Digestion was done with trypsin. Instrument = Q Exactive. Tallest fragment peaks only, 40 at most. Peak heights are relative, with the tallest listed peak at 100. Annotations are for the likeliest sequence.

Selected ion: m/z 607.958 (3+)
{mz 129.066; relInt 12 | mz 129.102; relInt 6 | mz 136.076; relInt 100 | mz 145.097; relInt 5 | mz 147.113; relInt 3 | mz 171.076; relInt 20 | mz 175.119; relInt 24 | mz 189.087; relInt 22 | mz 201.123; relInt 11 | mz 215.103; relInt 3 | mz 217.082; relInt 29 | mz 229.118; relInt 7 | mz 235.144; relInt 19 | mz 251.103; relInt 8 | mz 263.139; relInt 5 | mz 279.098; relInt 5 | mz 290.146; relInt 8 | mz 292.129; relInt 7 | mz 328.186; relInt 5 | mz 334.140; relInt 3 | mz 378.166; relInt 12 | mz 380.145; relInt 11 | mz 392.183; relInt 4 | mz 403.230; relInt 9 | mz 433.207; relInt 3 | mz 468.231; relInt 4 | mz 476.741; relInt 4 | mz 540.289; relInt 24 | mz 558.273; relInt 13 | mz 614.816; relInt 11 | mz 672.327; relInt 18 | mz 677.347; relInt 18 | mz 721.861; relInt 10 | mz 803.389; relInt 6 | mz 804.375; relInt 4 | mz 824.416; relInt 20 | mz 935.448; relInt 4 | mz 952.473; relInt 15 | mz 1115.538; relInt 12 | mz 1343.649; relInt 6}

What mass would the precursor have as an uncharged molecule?
1820.852 Da, obtained as 3 × (m/z − 1.00728).

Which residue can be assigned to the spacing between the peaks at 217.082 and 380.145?
The distance between the peaks is 163.063, which fits the residue mass of tyrosine (Y), 163.063.

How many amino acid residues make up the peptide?
Residues: 14.

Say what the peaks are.
* 136.076 = Y immonium
* 175.119 = y(1)
* 189.087 = a(2)
* 201.123 = DL-28 internal
* 215.103 = VD internal
* 217.082 = b(2)
* 229.118 = DL internal
* 235.144 = YV-28 internal
* 251.103 = DY-28 internal
* 263.139 = YV internal
* 279.098 = DY internal
* 290.146 = y(2)
* 292.129 = YQ internal
* 328.186 = VDL internal
* 378.166 = DYV internal
* 380.145 = b(3)
* 392.183 = DLY internal
* 403.230 = y(3)
* 468.231 = y(7)-17(2+)
* 476.741 = y(7)(2+)
* 540.289 = y(4)
* 558.273 = y(8)(2+)
* 614.816 = y(9)(2+)
* 672.327 = y(10)(2+)
* 677.347 = y(5)
* 721.861 = y(11)(2+)
* 803.389 = y(12)(2+)
* 824.416 = y(6)
* 935.448 = y(7)-17
* 952.473 = y(7)
* 1115.538 = y(8)
* 1343.649 = y(10)

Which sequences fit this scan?
TDYVDLYQFHHIDR
Confidence: 99%
Other contenders: none close

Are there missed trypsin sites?
No site was missed.

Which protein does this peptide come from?
Oxidoreductase aldo/keto reductase family (MXAN_0678, Q1DEH7), residues 117 to 130.